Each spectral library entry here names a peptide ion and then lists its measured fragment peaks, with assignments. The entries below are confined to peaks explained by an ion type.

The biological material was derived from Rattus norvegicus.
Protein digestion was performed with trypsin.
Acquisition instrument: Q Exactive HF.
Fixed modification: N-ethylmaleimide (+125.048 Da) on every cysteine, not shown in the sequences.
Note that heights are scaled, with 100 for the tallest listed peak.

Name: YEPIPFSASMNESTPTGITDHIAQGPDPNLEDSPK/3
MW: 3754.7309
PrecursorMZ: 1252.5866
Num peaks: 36
265.118 16 a2
293.112 50 b2
331.196 20 y3
332.159 9 internal PFS
390.165 31 b3
403.197 5 internal PFSA
446.225 6 y4
475.254 8 a4
490.232 4 internal PFSAS
503.249 8 b4
575.266 7 y5
688.349 4 y6
881.440 4 y8-H2O
899.445 100 y8
1101.537 18 y21++
1111.523 12 y10
1152.072 4 y22++
1152.563 6 y22++ M+1
1168.546 26 y11
1195.580 10 y23++
1279.581 9 y12-NH3
1296.604 6 y12
1317.116 8 y25++
1367.640 28 y13
1382.652 5 y26++
1426.155 8 y27++
1461.678 5 y28++
1462.167 11 y28++ M+1
1480.721 6 y14
1505.192 7 y29++
1618.242 5 y31-H2O++
1618.757 14 y31-H2O++ M+1
1627.243 28 y31++
1734.768 4 b16-H2O
1833.869 5 y17
2202.087 7 y21
Estimated probability: 99%

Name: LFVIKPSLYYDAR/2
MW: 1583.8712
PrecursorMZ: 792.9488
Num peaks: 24
120.081 18 Imm-F
129.113 4 Imm-R
136.075 12 Imm-Y
173.128 5 internal SL-CO
175.119 17 y1
201.123 8 internal SL
219.149 5 internal FV-CO
226.154 3 internal KP
233.164 17 a2
242.186 18 internal IK
246.155 41 y2
247.144 6 internal FV
261.159 62 b2
360.227 44 b3
473.313 3 b4
556.789 8 y9++
687.300 3 y5
887.430 7 y7
966.466 4 y8-H2O
967.465 4 y8-NH3
984.474 100 y8
1112.568 22 y9
1225.668 13 y10
1324.709 5 y11
Estimated probability: 90%

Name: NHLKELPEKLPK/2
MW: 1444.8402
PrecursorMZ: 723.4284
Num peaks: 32
110.072 4 Imm-H
129.102 62 y1-H2O
130.086 5 y1-NH3
147.113 14 y1
226.155 19 y2-H2O
227.101 4 internal PE
235.082 22 b2-NH3
244.165 100 y2
252.109 57 b2
347.183 5 b3-H2O
348.166 5 b3-NH3
355.197 9 internal PEK
357.250 12 y3
365.192 34 b3
468.281 8 y8-H2O++
476.263 5 b4-NH3
545.304 9 b9++
592.840 9 b10-H2O++
601.845 10 b10++
604.312 4 b5-H2O
622.326 5 b5
711.436 8 y6
714.911 14 parent-NH3++
718.377 4 b6-NH3
735.416 18 b6
824.521 6 y7
953.558 7 y8
1081.663 20 y9
1089.609 5 b9
1184.673 12 b10-H2O
1194.744 13 y10
1202.691 20 b10
Estimated probability: 99%

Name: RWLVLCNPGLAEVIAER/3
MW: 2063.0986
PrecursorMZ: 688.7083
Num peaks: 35
155.081 23 internal PG
157.133 7 internal LA-CO
173.092 6 internal AE-CO
175.119 34 y1
185.128 9 internal LA
201.087 13 internal AE
268.164 14 internal PGL
269.122 6 internal NPG
300.155 7 internal AEV
304.160 7 y2
343.106 12 internal CN
358.171 6 y3-NH3
375.200 22 y3
456.271 8 b3
468.244 6 internal PGLAE
488.282 40 y4
527.340 8 a4
527.797 16 y10++
555.340 36 b4
574.290 31 b9-NH3++
587.350 47 y5
640.430 10 a5
668.423 41 b5
683.030 10 parent-NH3+++
698.379 6 y6-H2O
716.392 68 y6
787.430 100 y7
868.485 6 a6
896.478 25 b6
900.516 35 y8
957.534 35 y9
982.532 18 a7
1010.523 72 b7
1054.586 37 y10
1164.594 57 b9
Estimated probability: 99%

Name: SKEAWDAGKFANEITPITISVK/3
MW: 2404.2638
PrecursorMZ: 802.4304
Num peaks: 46
183.149 9 internal PI-CO
186.123 12 internal GK
198.123 12 b2-H2O
199.107 7 b2-NH3
211.143 8 internal PI
215.138 7 y4-NH3++
216.134 59 b2
244.092 12 internal NE
246.180 14 y2
294.181 18 internal ITP-H2O
302.112 7 internal WD
312.191 22 internal ITP
327.166 22 b3-H2O
333.213 41 y3
345.176 36 b3
357.176 19 internal NEI
373.148 10 internal AWD
379.243 9 y7++
404.229 7 internal AGKF
416.213 30 b4
446.294 17 y4
547.347 29 y5
596.295 7 b11++
602.292 19 b5
709.329 7 b13-NH3++
717.323 16 b6
717.841 11 b13++
757.481 100 y7
774.377 8 b14++
788.355 11 b7
809.456 7 y15++
816.386 8 b15-NH3++
824.904 9 b15++
844.982 14 y16++
858.529 81 y8
902.498 11 y17++
971.621 35 y9
973.469 7 b9
995.536 14 y18++
1031.051 11 y19++
1087.059 8 y20-NH3++
1095.573 16 y20++
1100.655 21 y10
1214.691 27 y11
1285.734 23 y12
1432.807 20 y13
Estimated probability: 99%

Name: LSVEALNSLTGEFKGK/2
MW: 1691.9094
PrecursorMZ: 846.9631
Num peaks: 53
129.102 43 y1-H2O
147.113 10 y1
173.128 13 a2
183.113 10 b2-H2O
185.128 7 internal AL
187.107 22 y2-NH3
201.089 12 internal EA
201.123 47 b2
204.134 47 y2
229.118 25 internal VE
276.170 13 internal FK
282.181 48 b3-H2O
288.119 6 internal TGE
298.139 8 internal SVE-H2O
300.155 27 internal VEA
300.192 8 b3
314.170 12 internal EAL
316.150 21 internal SVE
332.228 24 y3
387.186 30 internal SVEA
411.222 10 b4-H2O
429.234 20 b4
472.278 11 a5
479.296 34 y4
482.260 33 b5-H2O
500.271 29 b5
595.345 6 b6-H2O
597.326 6 y11++
613.352 7 b6
632.848 8 y12++
665.360 40 y6
688.363 11 y13-H2O++
697.367 14 y13++
727.400 6 b7
738.382 7 y14-NH3++
746.899 17 y14++
766.407 54 y7
781.909 6 y15-NH3++
790.417 13 y15++
838.454 12 parent-NH3++
879.490 29 y8
948.507 7 y9-H2O
966.522 55 y9
1063.547 21 y10-NH3
1080.567 100 y10
1176.624 9 y11-NH3
1193.650 65 y11
1247.654 10 y12-NH3
1264.688 54 y12
1376.709 10 y13-NH3
1393.737 31 y13
1492.793 7 y14
1493.792 8 y14 M+1
Estimated probability: 99%